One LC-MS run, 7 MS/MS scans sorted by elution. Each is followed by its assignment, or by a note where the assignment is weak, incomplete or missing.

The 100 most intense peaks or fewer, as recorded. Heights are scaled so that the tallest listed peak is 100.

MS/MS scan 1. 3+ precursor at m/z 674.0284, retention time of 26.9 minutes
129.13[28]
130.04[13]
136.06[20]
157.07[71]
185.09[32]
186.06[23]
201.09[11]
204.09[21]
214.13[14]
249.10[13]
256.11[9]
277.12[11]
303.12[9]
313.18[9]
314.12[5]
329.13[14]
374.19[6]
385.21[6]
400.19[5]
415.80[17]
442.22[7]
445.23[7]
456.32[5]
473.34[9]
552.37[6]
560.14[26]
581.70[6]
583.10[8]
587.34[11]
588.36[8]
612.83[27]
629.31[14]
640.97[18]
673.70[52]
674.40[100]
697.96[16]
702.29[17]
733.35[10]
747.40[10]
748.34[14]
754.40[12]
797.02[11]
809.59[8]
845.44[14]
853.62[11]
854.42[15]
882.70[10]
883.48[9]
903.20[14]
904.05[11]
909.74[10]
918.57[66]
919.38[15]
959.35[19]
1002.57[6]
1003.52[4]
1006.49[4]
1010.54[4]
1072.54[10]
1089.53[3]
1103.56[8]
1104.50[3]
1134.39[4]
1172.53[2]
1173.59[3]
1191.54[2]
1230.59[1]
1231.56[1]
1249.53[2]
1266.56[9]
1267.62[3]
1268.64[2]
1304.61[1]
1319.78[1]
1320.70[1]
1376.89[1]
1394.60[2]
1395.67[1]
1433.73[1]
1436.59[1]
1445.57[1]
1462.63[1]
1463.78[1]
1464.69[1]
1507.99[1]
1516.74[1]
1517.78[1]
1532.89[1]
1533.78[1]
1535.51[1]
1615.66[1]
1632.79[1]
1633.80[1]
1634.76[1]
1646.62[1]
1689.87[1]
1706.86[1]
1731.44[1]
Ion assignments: a2+ = 157.07 | y18++ = 918.57 | b2+ = 185.09 | y1-H2O+ = 129.13 | y18+++ = 612.83 | y2+ = 204.09 | Imm-Y = 136.06 | y8+ = 702.29 | y9++ = 415.80 | y14++ = 697.96 | b7+ or y15++ = 754.40 | y7+ = 587.34 | b3+ = 256.11 | y3+ = 303.12 | y10++ = 473.34 | y13+ = 1266.56 | y16-H2O++ = 809.59 | y12+ = 1103.56 | y5+ = 445.23 | b4+ = 385.21 | y12++ = 552.37 | y11+ = 1002.57 | y4+ = 374.19 | y11+ isotope = 1003.52 | b11-NH3+ = 1173.59 | y12+ isotope = 1104.50 | y13+ isotope = 1267.62 | b11-H2O+ = 1172.53 | y14+ = 1394.60 | y13-NH3+ = 1249.53 | y14+ isotope = 1395.67 | b13+ = 1433.73
Best match: AIAEQLKYTGN(deam)KDAAAAVGK
Probability: 98%

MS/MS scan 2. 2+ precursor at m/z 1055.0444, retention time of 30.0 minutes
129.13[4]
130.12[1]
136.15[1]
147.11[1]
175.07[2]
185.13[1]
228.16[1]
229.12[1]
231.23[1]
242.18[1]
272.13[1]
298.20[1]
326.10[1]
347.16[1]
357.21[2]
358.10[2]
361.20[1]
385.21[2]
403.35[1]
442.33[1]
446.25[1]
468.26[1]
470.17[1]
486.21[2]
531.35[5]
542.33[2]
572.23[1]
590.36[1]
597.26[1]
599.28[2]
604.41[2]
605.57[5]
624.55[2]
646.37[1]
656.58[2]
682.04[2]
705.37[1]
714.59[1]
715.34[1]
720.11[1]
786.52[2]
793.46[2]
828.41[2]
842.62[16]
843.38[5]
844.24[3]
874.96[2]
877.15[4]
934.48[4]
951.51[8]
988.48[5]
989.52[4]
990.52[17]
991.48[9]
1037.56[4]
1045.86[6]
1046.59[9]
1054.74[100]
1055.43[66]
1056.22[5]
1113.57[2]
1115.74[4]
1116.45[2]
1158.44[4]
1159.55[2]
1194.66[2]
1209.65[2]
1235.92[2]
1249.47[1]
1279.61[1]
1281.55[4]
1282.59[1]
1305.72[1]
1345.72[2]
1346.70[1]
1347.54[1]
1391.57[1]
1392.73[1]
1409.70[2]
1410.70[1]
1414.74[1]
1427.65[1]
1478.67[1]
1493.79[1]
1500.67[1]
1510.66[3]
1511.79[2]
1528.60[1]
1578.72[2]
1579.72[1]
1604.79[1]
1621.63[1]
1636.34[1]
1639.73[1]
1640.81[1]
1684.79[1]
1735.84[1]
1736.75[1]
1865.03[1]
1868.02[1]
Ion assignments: none
Best match: unidentified

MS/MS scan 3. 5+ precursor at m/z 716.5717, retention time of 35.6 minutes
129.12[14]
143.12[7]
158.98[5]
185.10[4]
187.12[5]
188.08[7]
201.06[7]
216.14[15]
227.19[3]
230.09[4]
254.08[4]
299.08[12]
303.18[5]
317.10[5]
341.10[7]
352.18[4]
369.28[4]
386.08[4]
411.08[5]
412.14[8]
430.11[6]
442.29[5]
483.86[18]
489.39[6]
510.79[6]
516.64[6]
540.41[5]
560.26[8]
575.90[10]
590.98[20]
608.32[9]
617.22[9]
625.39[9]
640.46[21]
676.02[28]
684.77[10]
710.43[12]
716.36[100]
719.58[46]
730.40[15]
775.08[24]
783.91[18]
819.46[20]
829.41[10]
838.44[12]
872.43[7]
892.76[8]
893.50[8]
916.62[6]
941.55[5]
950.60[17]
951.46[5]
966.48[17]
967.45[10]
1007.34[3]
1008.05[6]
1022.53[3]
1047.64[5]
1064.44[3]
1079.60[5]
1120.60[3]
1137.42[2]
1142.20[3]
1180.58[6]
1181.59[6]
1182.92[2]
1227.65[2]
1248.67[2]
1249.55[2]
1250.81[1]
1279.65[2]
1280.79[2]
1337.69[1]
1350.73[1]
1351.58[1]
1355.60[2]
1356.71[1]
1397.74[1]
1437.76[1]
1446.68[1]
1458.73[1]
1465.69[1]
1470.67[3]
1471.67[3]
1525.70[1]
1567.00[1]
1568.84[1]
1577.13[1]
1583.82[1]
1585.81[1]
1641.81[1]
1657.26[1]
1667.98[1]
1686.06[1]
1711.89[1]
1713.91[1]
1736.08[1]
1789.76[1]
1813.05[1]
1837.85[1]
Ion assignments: y13++ = 719.58 | y12++ = 676.02 | y11++ = 640.46 | y10++ = 590.98 | y14++ or b14-H2O++ = 783.91 | y8++ = 483.86 | b17++ = 950.60 | y8+ = 966.48 | b2+ = 216.14 | y6+ = 730.40 | y1-H2O+ = 129.12 | b3-H2O+ = 299.08 | y8+ isotope = 967.45 | b10++ = 575.90 | y7+ = 829.41 | b11++ = 625.39 | y5+ = 617.22 | b4-H2O+ = 412.14 | b16++ = 892.76 | a2+ = 188.08 | b4+ = 430.11 | y10+ = 1180.58 | y10+ isotope = 1181.59 | y4+ = 489.39 | y9++ = 540.41 | b3++ = 158.98 | b17-H2O++ = 941.55 | y9+ = 1079.60 | y2+ = 303.18 | b3+ = 317.10 | b18++ = 1007.34 | b9+ = 1022.53 | y11+ = 1279.65 | b11+ = 1249.55 | y11+ isotope = 1280.79 | b23++ = 1250.81 | y12+ = 1350.73 | y12+ isotope = 1351.58 | y13+ = 1437.76
Best match: NTTIPTK(ac)HSQVFSTAEDNQSAVTIHVLQGERK
Probability: 55%

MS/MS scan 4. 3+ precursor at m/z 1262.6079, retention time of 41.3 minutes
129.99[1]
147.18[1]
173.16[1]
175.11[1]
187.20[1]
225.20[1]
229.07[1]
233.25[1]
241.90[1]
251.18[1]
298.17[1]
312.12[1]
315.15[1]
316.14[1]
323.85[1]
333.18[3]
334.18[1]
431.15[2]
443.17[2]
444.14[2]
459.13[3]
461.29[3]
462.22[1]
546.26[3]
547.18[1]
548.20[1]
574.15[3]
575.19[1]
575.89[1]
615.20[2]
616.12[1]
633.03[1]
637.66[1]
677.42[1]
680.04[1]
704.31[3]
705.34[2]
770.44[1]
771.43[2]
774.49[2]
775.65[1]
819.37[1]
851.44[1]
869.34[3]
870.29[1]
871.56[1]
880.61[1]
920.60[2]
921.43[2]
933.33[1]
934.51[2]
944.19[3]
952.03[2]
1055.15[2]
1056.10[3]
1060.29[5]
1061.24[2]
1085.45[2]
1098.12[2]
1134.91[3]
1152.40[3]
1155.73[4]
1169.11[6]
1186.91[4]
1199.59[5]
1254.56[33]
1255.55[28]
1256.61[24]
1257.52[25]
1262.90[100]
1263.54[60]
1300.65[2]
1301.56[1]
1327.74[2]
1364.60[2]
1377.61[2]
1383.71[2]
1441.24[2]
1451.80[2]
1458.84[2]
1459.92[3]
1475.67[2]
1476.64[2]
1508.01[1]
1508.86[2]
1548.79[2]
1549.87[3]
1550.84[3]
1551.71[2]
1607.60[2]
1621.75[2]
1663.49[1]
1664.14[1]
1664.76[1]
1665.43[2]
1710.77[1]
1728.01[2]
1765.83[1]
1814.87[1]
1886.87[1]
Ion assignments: b12-NH3+ = 1254.56 | b12-NH3+ isotope = 1255.55 | y31+++ = 1155.73 | y3+ = 461.29 | b19+++ = 704.31 | b8+ = 869.34 | b4+ = 459.13 | y4+ = 574.15 | y2+ = 333.18 | b5+ = 546.26 | y27++ = 1508.86 | b10+ = 1085.45 | y6+ = 774.49 | b27++ = 1441.24 | a4+ = 431.15 | b26++ = 1383.71 | b6-H2O+ = 615.20 | y4+ isotope = 575.19 | b31++ = 1663.49 | b8+ isotope = 870.29 | y3+ isotope = 462.22 | b8-H2O+ = 851.44 | y6+ isotope = 775.65 | b7+ = 770.44 | y2-H2O+ = 315.15 | b5+ isotope = 547.18 | y1+ = 147.18 | b2+ = 251.18
Best match: YSAHSSHVTN(deam)VSFTHNDSHLISTGGKDMSIIQWK
Probability: 30%

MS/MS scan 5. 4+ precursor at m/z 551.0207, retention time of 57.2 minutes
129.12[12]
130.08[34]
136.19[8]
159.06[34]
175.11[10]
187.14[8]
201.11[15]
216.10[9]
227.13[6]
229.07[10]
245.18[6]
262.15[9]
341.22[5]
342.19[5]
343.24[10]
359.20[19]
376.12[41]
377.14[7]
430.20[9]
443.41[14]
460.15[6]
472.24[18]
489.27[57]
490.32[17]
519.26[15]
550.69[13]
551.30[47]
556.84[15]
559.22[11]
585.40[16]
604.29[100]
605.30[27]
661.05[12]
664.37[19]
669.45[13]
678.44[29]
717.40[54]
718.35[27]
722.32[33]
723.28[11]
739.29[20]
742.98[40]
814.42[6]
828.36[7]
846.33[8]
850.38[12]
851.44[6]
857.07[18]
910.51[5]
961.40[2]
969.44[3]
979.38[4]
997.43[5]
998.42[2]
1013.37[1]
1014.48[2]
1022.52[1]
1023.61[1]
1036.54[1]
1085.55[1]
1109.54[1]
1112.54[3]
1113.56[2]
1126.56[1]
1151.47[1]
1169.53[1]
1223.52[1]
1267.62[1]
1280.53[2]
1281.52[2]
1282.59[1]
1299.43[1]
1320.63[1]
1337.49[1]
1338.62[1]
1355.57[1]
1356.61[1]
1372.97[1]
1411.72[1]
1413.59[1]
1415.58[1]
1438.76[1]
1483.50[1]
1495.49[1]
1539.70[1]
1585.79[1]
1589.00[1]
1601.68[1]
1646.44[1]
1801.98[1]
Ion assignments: y5+ = 604.29 | y4+ = 489.27 | y6+ = 717.40 | y3+ = 376.12 | b12++ = 742.98 | Imm-W = 159.06 | b6+ = 722.32 | b11++ = 678.44 | y5+ isotope = 605.30 | y6+ isotope = 718.35 | y3-NH3+ or y6++ = 359.20 | b4+ = 472.24 | b14++ = 857.07 | y4+ isotope = 490.32 | b10++ = 585.40 | b9++ = 556.84 | b11-H2O++ = 669.45 | a1+ = 129.12 | b7+ = 850.38 | b6+ isotope = 723.28 | b5+ = 559.22 | b3+ = 343.24 | y1+ = 175.11 | a2+ = 216.10 | y2+ = 262.15 | Imm-Y = 136.19 | y7+ = 846.33 | y7-H2O+ = 828.36 | y3+ isotope = 377.14 | b2-NH3+ = 227.13 | b7+ isotope = 851.44 | b8+ = 997.43 | b9+ = 1112.54 | a8+ = 969.44 | b16-H2O++ = 961.40 | b8+ isotope = 998.42 | b9+ isotope = 1113.56 | b10+ = 1169.53
Best match: RSVESYKFN(deam)GWELDINSR
Probability: 95%

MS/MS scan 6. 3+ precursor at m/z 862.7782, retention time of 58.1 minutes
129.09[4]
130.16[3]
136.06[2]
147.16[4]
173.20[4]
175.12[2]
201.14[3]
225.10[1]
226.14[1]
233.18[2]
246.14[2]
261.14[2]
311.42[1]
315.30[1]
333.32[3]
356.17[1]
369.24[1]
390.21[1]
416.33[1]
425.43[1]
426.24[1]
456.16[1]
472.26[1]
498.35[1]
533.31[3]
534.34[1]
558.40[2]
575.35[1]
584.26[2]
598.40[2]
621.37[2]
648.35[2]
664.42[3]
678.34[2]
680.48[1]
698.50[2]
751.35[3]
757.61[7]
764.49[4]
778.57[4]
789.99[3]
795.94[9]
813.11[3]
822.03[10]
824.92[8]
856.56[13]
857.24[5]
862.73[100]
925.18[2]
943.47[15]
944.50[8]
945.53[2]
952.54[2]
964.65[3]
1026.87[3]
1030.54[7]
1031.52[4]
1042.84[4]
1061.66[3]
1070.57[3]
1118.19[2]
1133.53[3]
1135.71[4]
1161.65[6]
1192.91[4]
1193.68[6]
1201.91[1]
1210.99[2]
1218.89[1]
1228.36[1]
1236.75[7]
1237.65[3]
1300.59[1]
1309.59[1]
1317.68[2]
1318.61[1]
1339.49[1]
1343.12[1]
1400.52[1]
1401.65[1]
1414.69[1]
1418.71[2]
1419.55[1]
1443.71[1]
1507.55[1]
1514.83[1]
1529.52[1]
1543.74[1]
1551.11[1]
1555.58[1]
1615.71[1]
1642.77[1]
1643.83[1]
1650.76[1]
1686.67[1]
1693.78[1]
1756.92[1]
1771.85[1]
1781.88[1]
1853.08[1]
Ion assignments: y9+ or b9+ = 943.47 | precursor-H2O+++ = 856.56 | b15++ or y15++ = 822.03 | y22+++ = 795.94 | y23+++ = 824.92 | y21+++ = 757.61 | y23++ = 1236.75 | y10+ = 1030.54 | y1+ = 147.16 | y19++ = 1042.84 | y1-H2O+ = 129.09 | y21++ = 1135.71 | b14++ = 778.57 | y10+ isotope = 1031.52 | a2+ = 173.20 | b20-H2O++ = 1061.66 | y5+ = 533.31 | y17++ = 964.65 | b20++ = 1070.57 | y3+ = 333.32 | b2+ = 201.14 | b19++ = 1026.87 | b21-H2O++ = 1118.19 | b13+ = 1418.71 | y11++ = 584.26 | y6+ = 648.35 | y2+ = 246.14 | b12+ = 1317.68 | b13+ isotope = 1419.55 | b4-NH3+ = 356.17 | y5+ isotope = 534.34 | y3-H2O+ = 315.30 | b12+ isotope = 1318.61 | b12-NH3+ = 1300.59 | b14+ = 1555.58 | y14+ = 1543.74
Best match: ISN(deam)GEGVERVFQTHSPVVDSISVK via the M+1 peak
Probability: 85%

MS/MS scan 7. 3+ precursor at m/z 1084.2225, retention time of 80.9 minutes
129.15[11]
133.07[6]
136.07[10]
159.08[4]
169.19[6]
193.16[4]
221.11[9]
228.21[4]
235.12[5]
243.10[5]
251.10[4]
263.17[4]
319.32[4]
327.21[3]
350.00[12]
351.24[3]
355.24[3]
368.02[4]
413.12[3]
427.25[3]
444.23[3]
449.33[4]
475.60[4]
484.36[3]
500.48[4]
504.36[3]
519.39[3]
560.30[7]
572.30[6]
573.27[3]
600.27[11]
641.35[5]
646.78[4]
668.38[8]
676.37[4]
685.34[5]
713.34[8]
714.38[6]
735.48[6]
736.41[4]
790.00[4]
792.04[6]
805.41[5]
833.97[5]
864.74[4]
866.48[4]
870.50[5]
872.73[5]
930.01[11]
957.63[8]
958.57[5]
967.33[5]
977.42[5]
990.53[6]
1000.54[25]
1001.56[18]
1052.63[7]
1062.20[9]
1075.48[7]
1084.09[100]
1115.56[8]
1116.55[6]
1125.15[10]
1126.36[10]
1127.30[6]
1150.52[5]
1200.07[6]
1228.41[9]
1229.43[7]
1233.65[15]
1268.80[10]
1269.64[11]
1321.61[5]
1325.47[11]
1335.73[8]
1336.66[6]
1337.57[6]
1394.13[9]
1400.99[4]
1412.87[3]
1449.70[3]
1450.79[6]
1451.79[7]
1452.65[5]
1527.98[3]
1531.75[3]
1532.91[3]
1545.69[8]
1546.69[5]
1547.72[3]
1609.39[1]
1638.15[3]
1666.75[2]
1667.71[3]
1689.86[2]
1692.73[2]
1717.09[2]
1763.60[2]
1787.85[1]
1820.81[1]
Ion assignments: y9+ = 1000.54 | y9+ isotope = 1001.56 | b3+ = 350.00 | y1-H2O+ = 129.15 | y24++ = 1325.47 | b5+ = 600.27 | y23++ = 1268.80 | Imm-Y = 136.07 | b20++ = 1125.15 | b2+ = 221.11 | y25++ = 1394.13 | y10+ = 1115.56 | b17++ = 957.63 | b6+ = 713.34 | y12++ = 668.38 | y12+ = 1335.73 | b13-H2O+ = 1451.79 | a5+ = 572.30 | b13++ = 735.48 | y10+ isotope = 1116.55 | y12+ isotope = 1336.66 | b14++ = 792.04 | y26+++ = 967.33 | a6+ = 685.34 | y6+ = 641.35 | y15++ = 833.97 | a2+ = 193.16 | y15+ = 1666.75
Best match: GYEIHISDEALKLLSEN(deam)GYDPVYGARPLK via the M+2 peak
Probability: 90%

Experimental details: Digestion protease: trypsin. How were the spectra acquired? On Orbitrap Fusion, using HCD. Fragments were measured at unit resolution, so match them within 0.5 m/z.